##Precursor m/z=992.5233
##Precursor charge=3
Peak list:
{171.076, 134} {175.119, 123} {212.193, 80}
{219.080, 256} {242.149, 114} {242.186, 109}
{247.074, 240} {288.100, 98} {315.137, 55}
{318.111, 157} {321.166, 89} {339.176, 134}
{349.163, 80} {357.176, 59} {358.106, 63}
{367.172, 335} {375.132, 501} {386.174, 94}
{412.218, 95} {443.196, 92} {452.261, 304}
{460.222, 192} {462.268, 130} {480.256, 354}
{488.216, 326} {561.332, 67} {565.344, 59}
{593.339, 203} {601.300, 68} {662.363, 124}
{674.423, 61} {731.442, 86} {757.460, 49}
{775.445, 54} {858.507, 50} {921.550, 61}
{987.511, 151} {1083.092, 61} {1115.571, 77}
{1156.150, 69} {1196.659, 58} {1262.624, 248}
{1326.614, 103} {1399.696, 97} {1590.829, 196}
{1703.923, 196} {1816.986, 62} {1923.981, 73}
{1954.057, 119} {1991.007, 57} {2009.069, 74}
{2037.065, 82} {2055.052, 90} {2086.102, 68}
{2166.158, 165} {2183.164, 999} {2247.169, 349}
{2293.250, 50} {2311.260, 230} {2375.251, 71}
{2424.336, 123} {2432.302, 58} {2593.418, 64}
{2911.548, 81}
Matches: {"AGTHILCIKDM(ox)AGLLKPTACTM(ox)LVSSLR": 0.90}
Mass error: +0.2 ppm
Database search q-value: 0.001
Observed mass: 2974.548 Da
Order not shown by the fragments: A1-H4, C7-M22, S25-L27
Ion assignments:
ion	m/z
y1	175.119
y4	462.268
y5	561.332
y6	674.423
b4	367.172
b5	480.256
b6	593.339
y7-CH4SO	757.460
y8-CH4SO	858.507
y23-CH4SO	2432.302
b4-H2O	349.163
a4	339.176
a5	452.261
a6	565.344

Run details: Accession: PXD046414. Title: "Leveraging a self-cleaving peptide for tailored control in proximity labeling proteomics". Sample origin: Homo sapiens. Sample details: material: cells; extract: streptavidin pull-down of biotinylated proteins. Proteolysis: trypsin. Analysis was carried out on Q Exactive HF. Fragment peaks have been charge-reduced to 1+ wherever their charge could be determined.